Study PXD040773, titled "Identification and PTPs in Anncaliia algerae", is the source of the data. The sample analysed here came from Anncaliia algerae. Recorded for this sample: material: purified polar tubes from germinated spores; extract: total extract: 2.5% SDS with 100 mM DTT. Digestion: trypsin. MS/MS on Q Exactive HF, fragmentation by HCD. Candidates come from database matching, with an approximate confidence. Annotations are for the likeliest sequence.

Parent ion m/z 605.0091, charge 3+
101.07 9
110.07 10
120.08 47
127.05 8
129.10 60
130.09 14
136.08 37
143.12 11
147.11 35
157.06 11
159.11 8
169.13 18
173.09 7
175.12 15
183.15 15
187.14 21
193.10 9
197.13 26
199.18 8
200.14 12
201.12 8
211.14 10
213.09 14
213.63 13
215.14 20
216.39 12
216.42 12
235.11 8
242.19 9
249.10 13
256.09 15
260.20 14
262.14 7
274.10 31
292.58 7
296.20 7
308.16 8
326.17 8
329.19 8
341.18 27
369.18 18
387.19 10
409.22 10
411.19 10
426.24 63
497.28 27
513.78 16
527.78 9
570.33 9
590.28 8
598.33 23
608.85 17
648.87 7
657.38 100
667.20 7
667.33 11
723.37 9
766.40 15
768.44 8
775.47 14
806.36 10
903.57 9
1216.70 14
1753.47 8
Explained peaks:
mz,ion
120.08,imm. F
129.10,y1-H2O
130.09,y1-NH3
147.11,y1
187.14,y3++
242.19,y2-H2O
256.09,b3-H2O
260.20,y2
274.10,b3
341.18,internal DKP
369.18,b4-H2O
387.19,b4
411.19,internal PPTD
608.85,y11++
648.87,y12-NH3++
657.38,y12++
775.47,y7
903.57,y8
1216.70,y11
Putative peptide: GDTIIPPTDKPFTGIIK (prob. 0.99)
Mass error: +1.2 ppm; Matched intensity: 44%; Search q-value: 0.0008; Protein match: Large ribosomal subunit protein uL2 C-terminal domain-containing protein (H312_00732, A0A059F3H0); Location: 24-40; Organism: Anncaliia algerae; Stretches of unproven order: G1-T3, P7-D9, P11-G14